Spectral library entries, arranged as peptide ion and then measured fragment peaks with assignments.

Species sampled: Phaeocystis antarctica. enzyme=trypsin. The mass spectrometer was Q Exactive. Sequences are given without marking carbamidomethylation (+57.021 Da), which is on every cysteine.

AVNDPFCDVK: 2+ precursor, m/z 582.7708
84.08 67 = immonium K-17
86.10 294
87.06 82 = immonium N
88.04 58 = immonium D
92.01 22
102.05 52
110.07 50
120.08 83 = immonium F
129.10 122 = y1-18
130.09 70 = y1-17
136.08 51
143.12 1000 = a2
147.11 137 = y1
171.11 316 = b2
173.13 54
175.12 44
183.11 32
184.07 38
185.05 35
187.14 103
200.14 71
201.12 48
202.08 53 = int. ND-28
215.14 38
230.08 86 = int. ND
245.13 40 = int. PF
246.18 101 = y2
285.15 38 = b3
383.18 47 = y6(2+)
405.16 38 = int. PFC
444.25 66
520.18 145 = int. DPFC
521.25 76
619.25 33 = int. PFCDV
668.31 31 = y5
765.36 338 = y6
851.38 54
880.38 47 = y7
950.45 32
994.42 78 = y8
Probability correct: 99%

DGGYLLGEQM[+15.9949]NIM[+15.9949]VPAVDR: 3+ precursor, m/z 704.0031
147.11 93
169.10 112 = int. PA
171.11 44 = int. LG
173.06 76 = b2
175.12 406 = y1
187.07 84 = int. GE
193.10 46
199.18 126 = int. LL-28
200.14 39
201.12 67
215.14 94
227.18 37 = int. LL
230.08 284 = b3
249.16 69
278.11 89 = int. GGY
279.16 88 = y5(2+)
290.15 87 = y2
298.14 100
315.13 45 = int. GEQ
347.13 38
365.15 277 = a4
373.12 42
389.21 45 = y3
391.20 44 = int. GGYL
393.14 288 = b4
433.21 88
460.25 100 = y4
478.23 99 = a5
506.23 141 = b5
540.27 43 = y5-17
557.30 1000 = y5
619.31 71 = b6
656.37 281 = y6
735.38 94
736.38 124
739.41 362 = y7-64
803.40 351 = y7
852.49 38 = y8-64
916.49 46 = y8
1030.53 82 = y9
Probability correct: 99%

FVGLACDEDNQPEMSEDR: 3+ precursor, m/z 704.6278
171.11 30 = int. GL
175.12 230 = y1
199.11 92 = int. PE-28
219.15 349 = a2
227.10 125 = int. PE
232.08 34 = int. AC
242.15 51 = int. GLA
245.08 51 = int. DE
247.14 161 = b2
276.07 68 = int. CD
290.15 141 = y2
304.17 168 = b3
323.10 33
341.11 39
347.10 50 = int. ACD
358.14 36
389.26 58
405.11 66 = int. CDE
417.25 54 = b4
419.19 41 = y3
432.18 167 = y7(2+)
460.29 45 = a5
476.14 32 = int. ACDE
488.29 58 = b5
506.22 197 = y4
517.21 31
520.14 50 = int. CDED
535.71 44
591.17 36
634.18 36
637.26 317 = y5
648.32 38 = b6
748.29 75 = y6-18
761.28 40
766.30 221 = y6
845.35 37 = y7-18
846.34 43
863.36 1000 = y7
974.39 70 = y8-17
1007.41 67 = b9
Probability correct: 99%